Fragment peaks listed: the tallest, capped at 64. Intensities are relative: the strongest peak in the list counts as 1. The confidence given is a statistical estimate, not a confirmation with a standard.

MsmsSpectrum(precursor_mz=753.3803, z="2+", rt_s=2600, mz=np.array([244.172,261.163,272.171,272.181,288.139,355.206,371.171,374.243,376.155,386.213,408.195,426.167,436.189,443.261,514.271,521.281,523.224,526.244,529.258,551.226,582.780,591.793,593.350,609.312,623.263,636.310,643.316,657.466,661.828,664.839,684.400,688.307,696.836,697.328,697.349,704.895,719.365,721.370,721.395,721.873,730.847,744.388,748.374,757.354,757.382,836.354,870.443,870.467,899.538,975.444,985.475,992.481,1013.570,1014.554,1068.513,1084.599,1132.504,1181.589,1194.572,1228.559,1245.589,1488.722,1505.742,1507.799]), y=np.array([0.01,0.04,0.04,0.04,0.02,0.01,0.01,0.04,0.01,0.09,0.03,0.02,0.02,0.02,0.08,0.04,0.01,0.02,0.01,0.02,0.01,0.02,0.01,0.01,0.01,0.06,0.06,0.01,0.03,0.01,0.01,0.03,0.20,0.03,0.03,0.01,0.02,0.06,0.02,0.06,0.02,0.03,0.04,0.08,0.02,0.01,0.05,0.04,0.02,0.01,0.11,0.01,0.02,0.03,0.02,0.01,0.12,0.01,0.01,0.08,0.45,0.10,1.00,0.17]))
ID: IFLM[+15.9949]DLNEQNPR, 90%
Explained intensity: 74%
Taxon: Bos taurus
Precursor neutral mass: 1504.746 Da
Assigned peaks: {"y2 +PR": 272.171, "y3 +N": 386.213, "y4 +Q": 514.271, "y5 +E": 643.316, "y6 +N": 757.354, "y7 +L": 870.443, "y8 +D": 985.475, "y9 +M[+15.9949]": 1132.504, "y10 +L": 1245.589, "y11²⁺ +F": 696.836, "b2 +IF": 261.163, "b3 +L": 374.243, "b4 +M[+15.9949]": 521.281, "b5 +D": 636.310, "b8 +LNE": 992.481, "y9-CH4SO": 1068.513, "y10-CH4SO": 1181.589, "y10-NH3": 1228.559, "y11-NH3²⁺": 688.307, "b8-NH3": 975.444, "precursor-CH4SO²⁺": 721.370, "precursor": 1505.742, "internal LM[+15.9949]D": 376.155, "internal FLM[+15.9949]": 408.195, "internal FLM[+15.9949]D": 523.224, "precursor-CH4SO²⁺ iso1": 721.873}

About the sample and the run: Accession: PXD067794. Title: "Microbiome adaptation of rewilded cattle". Material from Bos taurus was analysed. The sample: material: feces; setting: rewilded free-ranging herd, forest and coastal foraging; extract: microbial cell protein, in-gel tryptic digest. The protease used was trypsin. Instrument of acquisition: timsTOF Pro.